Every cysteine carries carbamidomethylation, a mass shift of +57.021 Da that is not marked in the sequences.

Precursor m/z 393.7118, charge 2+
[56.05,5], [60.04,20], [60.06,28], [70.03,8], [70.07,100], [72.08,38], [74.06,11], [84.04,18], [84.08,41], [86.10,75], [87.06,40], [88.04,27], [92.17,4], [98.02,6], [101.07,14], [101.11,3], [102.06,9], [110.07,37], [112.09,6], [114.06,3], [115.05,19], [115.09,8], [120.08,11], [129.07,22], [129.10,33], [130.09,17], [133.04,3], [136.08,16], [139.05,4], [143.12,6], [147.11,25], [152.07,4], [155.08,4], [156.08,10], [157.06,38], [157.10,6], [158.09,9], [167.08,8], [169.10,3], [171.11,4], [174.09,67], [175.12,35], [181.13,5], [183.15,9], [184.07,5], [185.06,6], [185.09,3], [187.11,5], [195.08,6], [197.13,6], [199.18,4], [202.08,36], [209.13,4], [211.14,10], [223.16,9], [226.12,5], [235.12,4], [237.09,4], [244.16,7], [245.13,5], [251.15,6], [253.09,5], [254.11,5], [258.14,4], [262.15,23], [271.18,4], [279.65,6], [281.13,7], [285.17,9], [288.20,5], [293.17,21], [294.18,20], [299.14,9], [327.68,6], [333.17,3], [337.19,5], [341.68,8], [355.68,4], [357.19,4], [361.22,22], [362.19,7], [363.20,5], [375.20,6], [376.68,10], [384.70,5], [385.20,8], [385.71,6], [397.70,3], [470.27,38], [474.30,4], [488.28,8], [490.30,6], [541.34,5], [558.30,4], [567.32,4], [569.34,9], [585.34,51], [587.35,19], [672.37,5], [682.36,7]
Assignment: NSPEALR (0.95)
Mods: none
Chemical formula: C32H55N11O12
Error: +7.5 ppm
Backbone bonds with an ion: 5 of 6
Marked peaks:
- 60.04: imm. S
- 70.07: imm. P
- 84.04: imm. E-H2O
- 86.10: imm. L/I
- 87.06: a1
- 102.06: imm. E
- 112.09: imm. R-NH3
- 158.09: y1-NH3
- 174.09: a2
- 175.12: y1
- 184.07: b2-H2O
- 185.06: b2-NH3
- 202.08: b2
- 271.18: y2-NH3
- 281.13: b3-H2O
- 288.20: y2
- 293.17: y5 2+
- 299.14: b3
- 327.68: y6-H2O 2+
- 384.70: parent-H2O 2+
- 470.27: y4-H2O
- 488.28: y4
- 567.32: y5-H2O
- 585.34: y5
- 672.37: y6

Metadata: In terms of species, the sample is from Mus musculus. Experimental condition: material: brain tryptic digest; dose: 100 ng peptide injected. Proteins were subjected to digestion with trypsin. Run on Q Exactive, fragmented with HCD.